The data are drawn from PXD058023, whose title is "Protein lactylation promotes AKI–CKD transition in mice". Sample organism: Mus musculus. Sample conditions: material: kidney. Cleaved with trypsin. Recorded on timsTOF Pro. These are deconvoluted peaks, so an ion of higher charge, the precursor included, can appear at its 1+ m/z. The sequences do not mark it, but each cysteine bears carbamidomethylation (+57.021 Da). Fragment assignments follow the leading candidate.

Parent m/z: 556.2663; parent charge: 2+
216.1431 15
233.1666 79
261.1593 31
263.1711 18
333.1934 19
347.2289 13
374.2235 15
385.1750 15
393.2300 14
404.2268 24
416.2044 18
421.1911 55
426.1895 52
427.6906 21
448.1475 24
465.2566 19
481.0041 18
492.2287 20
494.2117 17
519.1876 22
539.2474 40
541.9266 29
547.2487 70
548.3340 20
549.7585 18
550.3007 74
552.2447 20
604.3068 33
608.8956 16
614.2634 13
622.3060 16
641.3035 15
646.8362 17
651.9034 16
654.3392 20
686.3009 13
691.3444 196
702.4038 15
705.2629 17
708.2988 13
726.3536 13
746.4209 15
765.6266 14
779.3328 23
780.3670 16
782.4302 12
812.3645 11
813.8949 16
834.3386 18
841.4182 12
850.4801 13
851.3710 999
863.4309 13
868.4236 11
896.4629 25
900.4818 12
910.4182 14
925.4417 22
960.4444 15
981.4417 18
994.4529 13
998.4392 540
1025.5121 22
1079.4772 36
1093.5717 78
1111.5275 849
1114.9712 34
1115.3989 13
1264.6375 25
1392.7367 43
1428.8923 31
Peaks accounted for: 233.1666 is a2, 261.1593 is b2, 333.1934 is y2, 404.2268 is y3, 421.1911 is b3, 426.1895 is y7^2, 448.1475 is internal CSEA, 604.3068 is y5, 691.3444 is y6, 708.2988 is b6, 779.3328 is b7, 834.3386 is y7-NH3, 851.3710 is y7, 998.4392 is y8, 1111.5275 is precursor
Matches:
* IFCSEAAWK: 99%
Modifications: only the fixed ones
Chemical formula: C51H74N12O14S
Calculated monoisotopic mass: 1110.5168 Da
Explained intensity: 71%
Bond coverage: 6 of 8
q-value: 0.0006
Precursor neutral mass: 1110.518 Da
Stretches of unproven order: E5-A6, W8-K9